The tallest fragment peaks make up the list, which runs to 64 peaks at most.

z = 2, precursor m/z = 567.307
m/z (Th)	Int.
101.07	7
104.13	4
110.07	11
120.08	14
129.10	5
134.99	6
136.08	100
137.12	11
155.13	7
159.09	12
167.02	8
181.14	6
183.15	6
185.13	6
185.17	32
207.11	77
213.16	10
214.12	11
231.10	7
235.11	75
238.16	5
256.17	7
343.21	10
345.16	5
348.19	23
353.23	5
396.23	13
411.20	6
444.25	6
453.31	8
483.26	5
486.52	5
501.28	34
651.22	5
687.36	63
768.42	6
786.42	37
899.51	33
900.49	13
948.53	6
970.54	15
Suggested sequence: YALVWGTSTK(+8)
Posterior probability: 99%
PTMs: a heavy SILAC label on K10
Chemical formula: C47[13C]6H80N10[15N]2O15
Backbone bonds with an ion: 9 of 9
Interpreted peaks: 136.08 -> immonium Y; 137.12 -> y1-H2O; 155.13 -> y1; 159.09 -> immonium W; 185.13 -> internal-AL; 185.17 -> internal-LV-CO; 207.11 -> a2; 213.16 -> internal-LV; 235.11 -> b2; 238.16 -> y2-H2O; 256.17 -> y2; 343.21 -> y3; 345.16 -> internal-WGT; 348.19 -> b3; 444.25 -> y4; 483.26 -> y5-H2O; 501.28 -> y5; 687.36 -> y6; 768.42 -> y7-H2O; 786.42 -> y7; 899.51 -> y8; 970.54 -> y9

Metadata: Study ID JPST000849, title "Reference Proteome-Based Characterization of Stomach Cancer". The sample was obtained from Homo sapiens. Quantitative proteomic characterization of stomach (gastric) cancer cell lines using a SILAC-labelled reference proteome as an internal standard. Several gastric cancer cell lines (SNU-1, SNU-5, SNU-16, MKN-45, MKN-74) were analysed with replicates and peptide fractionation. Recorded for this sample: strain: SNU-1; material: cells; health: stomach cancer; fraction: fraction 7. The digest was prepared with trypsin. Measured on Q Exactive (HCD).